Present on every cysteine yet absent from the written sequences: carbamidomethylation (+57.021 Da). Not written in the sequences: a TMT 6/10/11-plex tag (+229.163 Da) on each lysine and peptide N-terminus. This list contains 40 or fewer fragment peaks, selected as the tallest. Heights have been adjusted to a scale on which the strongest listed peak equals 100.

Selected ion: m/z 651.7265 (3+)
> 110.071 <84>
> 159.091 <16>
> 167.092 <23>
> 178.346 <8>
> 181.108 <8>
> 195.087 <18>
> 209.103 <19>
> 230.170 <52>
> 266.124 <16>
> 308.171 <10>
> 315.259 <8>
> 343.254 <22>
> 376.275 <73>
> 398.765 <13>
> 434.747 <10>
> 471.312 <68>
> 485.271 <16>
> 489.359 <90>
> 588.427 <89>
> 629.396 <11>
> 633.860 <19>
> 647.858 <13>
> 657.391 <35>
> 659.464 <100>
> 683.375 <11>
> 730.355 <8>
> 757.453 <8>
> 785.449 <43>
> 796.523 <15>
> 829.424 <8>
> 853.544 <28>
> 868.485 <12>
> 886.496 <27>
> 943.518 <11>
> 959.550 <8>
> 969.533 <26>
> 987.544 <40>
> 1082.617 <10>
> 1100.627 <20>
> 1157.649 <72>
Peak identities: 376.275 -> y1 | 489.359 -> y2 | 588.427 -> y3 | 659.464 -> y4 | 796.523 -> y5 | 398.765 -> y5^2 | 853.544 -> y6 | 343.254 -> b1 | 471.312 -> b2 | 657.391 -> b3 | 785.449 -> b4 | 886.496 -> b5 | 987.544 -> b6 | 1100.627 -> b7 | 1157.649 -> b8 | 647.858 -> b9^2 | 683.375 -> b10^2 | 868.485 -> b5-18 | 969.533 -> b6-18 | 1082.617 -> b7-18 | 315.259 -> a1 | 629.396 -> a3 | 757.453 -> a4 | 959.550 -> a6 | 167.092 -> internal GH-28 | 181.108 -> internal HA-28 | 195.087 -> internal GH | 209.103 -> internal HA | 266.124 -> internal GHA | 308.171 -> internal LGH | 110.071 -> H immonium | 159.091 -> W immonium | 230.170 -> cleaved tag
Candidate sequences: {"LQWQTTLGHAVLK": "99%"}
Error: -1.9 ppm | Matched intensity: 93% | Neutral mass: 1952.158 Da

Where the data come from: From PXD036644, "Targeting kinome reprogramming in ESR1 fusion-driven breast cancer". The study's record names Homo sapiens and Mus musculus. The sample: material: patient-derived xenograft tumor; clinical group: ER-positive breast cancer; fraction: 05. Proteolysis was carried out with trypsin. Instrument: LTQ Orbitrap (fragmentation by HCD).